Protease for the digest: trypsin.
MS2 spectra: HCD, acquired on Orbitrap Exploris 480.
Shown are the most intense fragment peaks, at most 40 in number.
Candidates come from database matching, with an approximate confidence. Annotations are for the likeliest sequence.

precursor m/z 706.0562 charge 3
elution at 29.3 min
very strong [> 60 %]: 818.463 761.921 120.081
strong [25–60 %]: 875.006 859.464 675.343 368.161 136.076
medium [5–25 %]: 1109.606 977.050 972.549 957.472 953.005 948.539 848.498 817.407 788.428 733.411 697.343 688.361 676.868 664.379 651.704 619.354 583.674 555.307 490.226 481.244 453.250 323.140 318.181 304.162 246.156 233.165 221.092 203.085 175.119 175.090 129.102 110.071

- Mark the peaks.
  imm H = 110.071, imm F = 120.081, imm Y = 136.076, y1+ = 175.119, b2+ = 221.092, y2+ = 304.162, internal GFI = 318.181, b3+ = 368.161, a4+ = 453.250, b4+ = 481.244, y4+ = 490.226, y10++ = 555.307, y16+++ = 583.674, y11++ = 619.354, y18+++ = 651.704, y6+ = 675.343, y12++ = 676.868, y13++ = 733.411, y14++ = 761.921, y7+ = 788.428, y15++ = 818.463, y8+ = 859.464, y16++ = 875.006, y17++ = 948.539, y9+ = 972.549, y18++ = 977.050, y10+ = 1109.606

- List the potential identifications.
  YGFILGLDKHIALGKGEER
Assignment confidence: 0.99
Next best: nothing close